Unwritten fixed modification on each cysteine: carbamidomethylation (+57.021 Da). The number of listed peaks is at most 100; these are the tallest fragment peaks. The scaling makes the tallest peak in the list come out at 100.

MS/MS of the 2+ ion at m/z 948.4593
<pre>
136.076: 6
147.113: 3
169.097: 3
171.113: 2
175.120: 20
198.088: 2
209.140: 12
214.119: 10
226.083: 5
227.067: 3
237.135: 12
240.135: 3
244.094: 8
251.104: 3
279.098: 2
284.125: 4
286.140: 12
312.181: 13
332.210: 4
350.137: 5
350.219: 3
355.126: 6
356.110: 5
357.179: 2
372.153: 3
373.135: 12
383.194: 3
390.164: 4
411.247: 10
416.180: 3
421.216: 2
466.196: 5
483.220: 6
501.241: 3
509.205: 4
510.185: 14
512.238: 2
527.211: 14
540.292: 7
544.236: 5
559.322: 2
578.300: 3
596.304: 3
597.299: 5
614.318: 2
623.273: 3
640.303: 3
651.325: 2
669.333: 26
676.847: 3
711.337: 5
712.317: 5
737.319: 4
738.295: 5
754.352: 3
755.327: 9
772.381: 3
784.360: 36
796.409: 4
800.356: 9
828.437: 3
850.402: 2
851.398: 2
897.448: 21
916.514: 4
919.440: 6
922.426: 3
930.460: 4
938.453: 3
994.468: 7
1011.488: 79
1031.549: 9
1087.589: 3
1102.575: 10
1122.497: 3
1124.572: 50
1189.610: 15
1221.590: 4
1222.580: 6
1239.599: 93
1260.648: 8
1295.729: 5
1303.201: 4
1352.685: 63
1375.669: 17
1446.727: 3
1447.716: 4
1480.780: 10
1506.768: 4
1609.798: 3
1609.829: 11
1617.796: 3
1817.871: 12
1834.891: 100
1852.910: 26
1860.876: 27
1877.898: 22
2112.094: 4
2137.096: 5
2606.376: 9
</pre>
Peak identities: y(1) = 175.12; y(2) = 312.18; y(3) = 411.25; y(4) = 540.29; y(5) = 669.33; y(6) = 784.36; y(7) = 897.45; y(8) = 1011.49; y(9) = 1124.57; y(10) = 1239.60; y(11) = 1352.69; y(11)^2+ = 676.85; b(2) = 244.09; b(3) = 373.14; b(4) = 544.24; y(5)-18 = 651.33; y(8)-17 = 994.47; y(10)-18 = 1221.59; y(10)-17 = 1222.58; y(12)-17 = 1506.77; b(2)-18 = 226.08; b(2)-17 = 227.07; b(3)-18 = 355.13; b(3)-17 = 356.11; b(4)-17 = 527.21; b(5)-17 = 640.30; b(6)-17 = 755.33; int(VH-28) = 209.14; int(VH) = 237.14; int(DEK[+43.0058]) = 416.18
What it could be:
* QDEK[+43.0058]LDINIDEEVHR [good, 90%]
Elemental formula: C78H126N24O31; Precursor error: +1.0 ppm; Matched intensity: 51%; Protein's organism: Enterobacter cloacae

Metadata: Species of origin: Enterobacter cloacae. Proteins were proteolysed with trypsin. The data come from Q Exactive Plus. The peak lists were processed by MaxQuant, which moves fragments of known charge to their 1+ m/z.